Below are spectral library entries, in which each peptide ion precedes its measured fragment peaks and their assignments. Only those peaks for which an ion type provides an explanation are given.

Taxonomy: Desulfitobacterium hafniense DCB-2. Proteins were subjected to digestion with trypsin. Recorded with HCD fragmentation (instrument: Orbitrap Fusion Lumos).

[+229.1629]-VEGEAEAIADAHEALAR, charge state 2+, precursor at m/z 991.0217
110.072 25 imm. H
175.120 18 y1
230.172 100 cleaved tag
301.246 29 a1
329.241 30 b1
338.149 18 int(AHE)
409.187 11 int(AHEA)
430.282 29 y4
458.285 18 b2
515.307 12 b3
616.354 14 a4
644.349 20 b4
767.422 64 y7
844.432 20 b6
915.471 15 b7
982.514 11 prec-NH3++
1137.609 16 y11
1138.612 21 y11 iso1
1214.620 12 b10
Estimated probability: 0.99

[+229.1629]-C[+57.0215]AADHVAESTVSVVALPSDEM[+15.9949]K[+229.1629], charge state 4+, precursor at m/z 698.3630
110.072 8 imm. H
230.172 12 cleaved tag
300.122 6 int(PSD)
376.280 15 y1
392.688 47 b5++
442.223 32 b6++
444.242 6 y6-CH4SO++
459.318 13 y2-CH4SO
476.242 19 y6++
477.742 32 b7++
523.317 7 y2
542.264 59 b8++
576.775 20 b9-H2O++
585.780 24 b9++
588.362 13 y3-CH4SO
627.299 55 b10-H2O++
636.305 16 b10++
647.309 27 b4
652.361 7 y3
676.834 22 b11-H2O++
685.840 6 b11++
703.390 10 y4-CH4SO
720.351 100 b12-H2O++
729.356 20 b12++
767.389 6 y4
769.886 14 b13-H2O++
784.370 18 b5
790.423 16 y5-CH4SO
854.422 10 y5
883.439 12 b6
887.477 61 y6-CH4SO
951.476 32 y6
954.477 5 b7
Estimated probability: 0.99

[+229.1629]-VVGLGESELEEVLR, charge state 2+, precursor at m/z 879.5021
158.094 8 y1-NH3
175.120 43 y1
230.172 100 cleaved tag
243.136 8 int(EL)
259.094 6 int(EE)
271.178 12 y2-NH3
288.205 7 y2
301.246 50 a1
329.241 65 b1
372.179 7 int(ELE)
387.274 17 y3
400.315 7 a2
428.311 27 b2
485.333 26 b3
516.318 23 y4
570.422 9 a4
598.417 19 b4
655.439 13 b5
758.446 20 y6
784.482 24 b6
853.504 7 b7-H2O
871.515 12 b7
972.563 7 a8
974.521 26 y8
1000.558 43 b8
1103.565 6 y9
1113.643 11 b9
1160.587 28 y10
1242.685 15 b10
1273.670 13 y11
1330.692 51 y12
1371.729 17 b11
1429.761 57 y13
Estimated probability: 0.99

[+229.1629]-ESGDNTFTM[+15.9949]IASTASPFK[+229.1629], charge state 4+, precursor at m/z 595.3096
120.082 64 imm. F
230.172 31 cleaved tag
233.134 9 int(M[+15.9949]I-CO)
249.092 22 int(TM[+15.9949])
261.129 9 int(M[+15.9949]I)
310.705 48 y3++
332.165 9 int(M[+15.9949]IA)
359.216 10 b1
362.177 10 int(TM[+15.9949]I)
376.279 88 y1
446.249 9 b2
503.271 11 b3
523.349 100 y2
618.299 55 b4
620.402 94 y3
707.435 30 y4
732.342 52 b5
778.472 9 y5
805.396 17 a6
815.380 28 b6-H2O
833.391 56 b6
966.553 8 y7
980.460 24 b7
1063.497 16 b8-H2O
1081.509 10 b8
1228.544 12 b9
Estimated probability: 0.99

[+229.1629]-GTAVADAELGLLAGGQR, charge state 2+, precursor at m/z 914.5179
158.094 10 y1-NH3
175.120 42 y1
230.172 100 cleaved tag
287.194 11 b1
360.248 12 a2
388.243 17 b2
459.280 23 b3
558.349 13 b4
744.415 24 b6
944.496 17 b8
1084.619 22 y11
1085.621 25 y11 iso1
1114.603 11 b10
Estimated probability: 0.99

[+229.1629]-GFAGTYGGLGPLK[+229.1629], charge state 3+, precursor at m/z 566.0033
136.076 66 imm. Y
155.082 17 int(GP)
221.093 7 int(YG)
230.171 47 cleaved tag
278.115 6 int(YGG)
287.193 9 b1
293.712 26 y3++
376.278 100 y1
406.268 10 a2
434.263 19 b2
489.364 70 y2
505.301 22 b3
562.323 33 b4
586.417 67 y3
635.376 24 a5
643.439 73 y4
645.360 35 b5-H2O
663.371 71 b5
798.440 11 a6
826.435 15 b6
870.567 5 y7
883.457 33 b7
912.484 12 a8
940.479 89 b8
1025.568 9 a9
1053.564 6 b9
1110.585 6 b10
Estimated probability: 0.99